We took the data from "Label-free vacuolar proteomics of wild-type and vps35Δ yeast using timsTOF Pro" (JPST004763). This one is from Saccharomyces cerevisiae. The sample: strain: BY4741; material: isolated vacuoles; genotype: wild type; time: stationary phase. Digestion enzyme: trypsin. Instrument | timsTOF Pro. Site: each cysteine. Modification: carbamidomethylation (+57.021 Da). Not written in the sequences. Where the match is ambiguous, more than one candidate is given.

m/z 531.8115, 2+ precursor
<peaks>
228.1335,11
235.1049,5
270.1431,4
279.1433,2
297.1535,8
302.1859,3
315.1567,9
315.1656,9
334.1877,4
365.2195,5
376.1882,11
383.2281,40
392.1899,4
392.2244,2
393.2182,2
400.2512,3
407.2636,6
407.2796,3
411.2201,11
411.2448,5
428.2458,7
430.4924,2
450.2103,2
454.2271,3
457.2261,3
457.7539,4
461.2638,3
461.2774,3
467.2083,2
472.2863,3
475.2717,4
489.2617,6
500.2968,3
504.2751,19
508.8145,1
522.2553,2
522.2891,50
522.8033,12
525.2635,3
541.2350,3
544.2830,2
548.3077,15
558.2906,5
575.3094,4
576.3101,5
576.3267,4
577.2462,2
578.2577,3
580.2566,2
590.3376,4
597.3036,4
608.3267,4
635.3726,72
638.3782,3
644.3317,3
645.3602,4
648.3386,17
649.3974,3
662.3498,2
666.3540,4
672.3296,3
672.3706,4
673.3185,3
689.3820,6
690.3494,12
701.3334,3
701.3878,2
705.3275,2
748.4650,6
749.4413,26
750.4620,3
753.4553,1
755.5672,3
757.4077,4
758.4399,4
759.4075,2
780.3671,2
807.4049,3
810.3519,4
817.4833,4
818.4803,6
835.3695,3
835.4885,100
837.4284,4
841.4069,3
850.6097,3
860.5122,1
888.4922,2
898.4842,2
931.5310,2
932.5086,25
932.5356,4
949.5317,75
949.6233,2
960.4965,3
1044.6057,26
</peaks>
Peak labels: 407.2636 [y3+], 522.2891 [y4+], 635.3726 [y5+], 748.4650 [y6+], 835.4885 [y7+], 949.5317 [y8+], 475.2717 [y8++], 228.1335 [b2+], 315.1656 [b3+], 428.2458 [b4+], 504.2751 [y4-H2O+], 817.4833 [y7-H2O+], 931.5310 [y8-H2O+], 932.5086 [y8-NH3+], 297.1535 [b3-H2O+], 411.2201 [b4-NH3+], 400.2512 [a4+], 522.8033 [p-H2O++], 376.1882 [IDF internal]
Leading candidate: INSIIDFIK
Posterior probability: 99%
Competing matches: none close
Mods: none
Monoisotopic mass: 1061.6121 Da
Precursor error: -3.4 ppm
Intensity explained: 54%
Bonds covered: 6 of 8
Order taken from the database: F7-K9